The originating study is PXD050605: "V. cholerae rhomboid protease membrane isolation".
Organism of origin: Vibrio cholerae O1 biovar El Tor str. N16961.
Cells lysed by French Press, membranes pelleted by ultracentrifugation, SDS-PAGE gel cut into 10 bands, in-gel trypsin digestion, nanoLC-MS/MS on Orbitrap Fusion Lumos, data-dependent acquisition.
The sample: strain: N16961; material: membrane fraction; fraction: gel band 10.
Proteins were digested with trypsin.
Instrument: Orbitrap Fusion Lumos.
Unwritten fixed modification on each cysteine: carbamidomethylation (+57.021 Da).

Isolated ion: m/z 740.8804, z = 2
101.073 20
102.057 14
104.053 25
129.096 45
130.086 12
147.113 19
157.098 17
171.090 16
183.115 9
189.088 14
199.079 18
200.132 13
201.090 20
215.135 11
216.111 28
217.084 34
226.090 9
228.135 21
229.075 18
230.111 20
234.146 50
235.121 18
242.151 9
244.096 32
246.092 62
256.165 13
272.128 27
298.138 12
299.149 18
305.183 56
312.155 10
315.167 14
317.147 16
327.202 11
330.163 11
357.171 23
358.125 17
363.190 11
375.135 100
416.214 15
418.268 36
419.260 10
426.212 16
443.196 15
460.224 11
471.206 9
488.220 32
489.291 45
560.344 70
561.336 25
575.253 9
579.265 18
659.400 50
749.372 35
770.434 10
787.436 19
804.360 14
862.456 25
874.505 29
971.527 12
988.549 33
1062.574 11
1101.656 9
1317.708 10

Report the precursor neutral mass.
Neutral mass: 1479.746 Da; formula: (m/z − 1.00728) × 2.

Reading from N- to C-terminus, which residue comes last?
Residue: lysine (K).

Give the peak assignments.
147.113 [y1 +K], 363.190 [y3 +TD], 579.265 [y5 +SE], 749.372 [y7 +GL], 862.456 [y8 +L], 1062.574 [y10 +SI], 157.098 [b2 +GV], 272.128 [b3 +D], 130.086 [y1-NH3], 488.220 [b5-H2O], 971.527 [b10-H2O], 102.057 [imm(E)]

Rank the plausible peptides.
#1 GVDFSILGLSETDK 99%
Likely also present: MNEISTQVSELNSQVAALASK, 3+, precursor 740.71. Ions: 234.146 [y2], 246.092 [b2], 305.183 [y3], 375.135 [b3], 418.268 [y4], 560.344 [y6], 575.253 [b5], 804.360 [b7], 874.505 [y9], 988.549 [y10], 1317.708 [y13]